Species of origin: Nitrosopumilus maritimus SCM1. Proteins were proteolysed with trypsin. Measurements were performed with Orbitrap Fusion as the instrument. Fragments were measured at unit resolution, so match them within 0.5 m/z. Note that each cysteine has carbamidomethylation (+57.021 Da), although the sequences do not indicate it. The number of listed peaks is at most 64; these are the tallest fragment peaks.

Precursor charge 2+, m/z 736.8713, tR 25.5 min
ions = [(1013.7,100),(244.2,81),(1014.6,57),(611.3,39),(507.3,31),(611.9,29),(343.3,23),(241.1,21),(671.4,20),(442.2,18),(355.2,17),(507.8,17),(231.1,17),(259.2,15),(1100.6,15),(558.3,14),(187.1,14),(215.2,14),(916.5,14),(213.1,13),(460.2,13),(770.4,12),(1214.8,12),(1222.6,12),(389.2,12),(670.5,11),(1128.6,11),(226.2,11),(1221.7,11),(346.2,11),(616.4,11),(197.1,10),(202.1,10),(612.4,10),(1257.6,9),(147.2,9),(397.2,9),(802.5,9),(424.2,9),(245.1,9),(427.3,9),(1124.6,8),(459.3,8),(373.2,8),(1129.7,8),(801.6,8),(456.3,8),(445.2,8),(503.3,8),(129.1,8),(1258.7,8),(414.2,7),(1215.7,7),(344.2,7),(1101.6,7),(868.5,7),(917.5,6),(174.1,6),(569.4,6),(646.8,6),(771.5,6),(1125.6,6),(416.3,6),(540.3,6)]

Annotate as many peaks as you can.
129.1 y1-H2O, 147.2 y1, 226.2 y2-H2O, 231.1 a2, 241.1 b2-H2O, 244.2 y2, 259.2 b2, 343.3 y3, 355.2 b3-H2O, 373.2 b3, 442.2 b4-H2O, 456.3 y4, 460.2 b4, 507.3 y9++, 540.3 b5-NH3, 569.4 y5, 670.5 y6, 801.6 y7, 916.5 y8, 917.5 y8 isotope, 1013.7 y9, 1014.6 y9 isotope, 1100.6 y10, 1101.6 y10 isotope, 1214.8 y11, 1215.7 y11 isotope

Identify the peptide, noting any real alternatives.
EENSPDMTIIVPK
Certainty: 99%

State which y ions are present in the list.
y1, y2, y3, y4, y5, y6, y7, y8, y9, y10 and y11.

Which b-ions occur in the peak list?
b2, b3 and b4.

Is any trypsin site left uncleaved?
Zero missed sites.